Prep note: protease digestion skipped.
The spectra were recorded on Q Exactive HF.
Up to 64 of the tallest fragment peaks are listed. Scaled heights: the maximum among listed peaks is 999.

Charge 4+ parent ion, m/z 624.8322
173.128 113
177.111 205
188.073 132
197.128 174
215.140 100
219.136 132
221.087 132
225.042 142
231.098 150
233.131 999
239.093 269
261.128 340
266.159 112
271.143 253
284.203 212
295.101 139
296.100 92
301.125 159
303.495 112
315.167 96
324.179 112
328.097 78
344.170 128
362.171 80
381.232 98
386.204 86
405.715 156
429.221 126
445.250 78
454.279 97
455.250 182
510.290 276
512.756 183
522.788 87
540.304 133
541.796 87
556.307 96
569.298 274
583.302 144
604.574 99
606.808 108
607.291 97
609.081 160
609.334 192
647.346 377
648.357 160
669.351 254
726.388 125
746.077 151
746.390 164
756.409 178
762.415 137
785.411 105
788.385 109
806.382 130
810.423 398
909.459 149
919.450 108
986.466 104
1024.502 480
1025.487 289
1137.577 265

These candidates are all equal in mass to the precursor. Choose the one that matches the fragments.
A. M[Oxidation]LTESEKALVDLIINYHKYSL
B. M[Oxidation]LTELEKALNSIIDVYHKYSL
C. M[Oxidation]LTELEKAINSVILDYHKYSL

Best fit: B
Counting the matched b and y ions gives 9 for A, 16 for B and 11 for C.

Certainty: confident, 99%
Assigned peaks:
ion	m/z
b2-CH4SO	197.128
internal-LT	215.140
y2	219.136
internal-TE	231.098
a2	233.131
b2	261.128
internal-HK	266.159
internal-LNS	315.167
y5++	324.179
b3-H2O	344.170
b3	362.171
internal-ALNS	386.204
y6++	405.715
internal-YHK	429.221
y7++	455.250
y4	510.290
y8++	512.756
b5-CH4SO	540.304
y9++	569.298
y5	647.346
y11++	669.351
y12++	726.388
y19+++	746.077
b14-H2O++	785.411
y6	810.423
y8	1024.502
y9	1137.577